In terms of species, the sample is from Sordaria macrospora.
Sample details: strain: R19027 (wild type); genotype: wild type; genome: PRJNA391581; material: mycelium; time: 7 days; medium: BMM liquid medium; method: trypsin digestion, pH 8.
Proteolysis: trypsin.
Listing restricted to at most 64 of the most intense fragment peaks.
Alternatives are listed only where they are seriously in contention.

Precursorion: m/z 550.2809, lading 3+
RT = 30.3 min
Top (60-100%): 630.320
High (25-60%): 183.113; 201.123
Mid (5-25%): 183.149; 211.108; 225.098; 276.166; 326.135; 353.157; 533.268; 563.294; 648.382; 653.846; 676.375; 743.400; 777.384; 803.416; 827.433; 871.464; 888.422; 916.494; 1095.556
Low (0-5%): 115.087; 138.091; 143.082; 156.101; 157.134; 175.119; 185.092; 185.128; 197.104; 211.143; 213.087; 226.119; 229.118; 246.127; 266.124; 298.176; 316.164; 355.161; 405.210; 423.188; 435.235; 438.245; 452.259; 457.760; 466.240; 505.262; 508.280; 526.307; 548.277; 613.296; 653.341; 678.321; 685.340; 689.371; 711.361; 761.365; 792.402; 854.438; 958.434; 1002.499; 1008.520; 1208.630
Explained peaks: y1 +R 175.12, y2 +T 276.17, y3 +E 405.21, y4 +Q 533.27, y5 +P 630.32, y6 +I 743.40, y7 +Q 871.46, y8 +H 1008.52, y9 +S 1095.56, y9++ 548.28, y10 +I 1208.63, y11++ +P 653.34, b2 +EV 229.12, y5-NH3 613.30, y7-NH3 854.44, b2-H2O 211.11, b3-H2O 326.14, b4-H2O 423.19, b8-H2O 888.42, b9-NH3 1002.50, a2 201.12, int PI-CO 183.15, int DP-CO 185.09, int SH-CO 197.10, int PI 211.14, int DP 213.09, int SH 225.10, int PQ 226.12, int HQ 266.12, int PIS 298.18, int SHQ 353.16, int PQE 355.16, int PISH 435.24, int ISHQ 466.24, int PISHQ 563.29, int PISHQI 676.38
Candidate: EVDPISHQIPQETR, secure, 99%
Calculated mass: 1647.8216 Da
Matched intensity: 71%
Bond coverage: 12 of 13
Observed mass: 1647.821 Da
Order not shown by the fragments: E1-V2
Likely co-fragmented peptide: AILNYHLTR, charge 2, m/z 550.81; its peaks: b2 185.13, y4 526.31, y5 689.37, y6 803.42, y7 916.49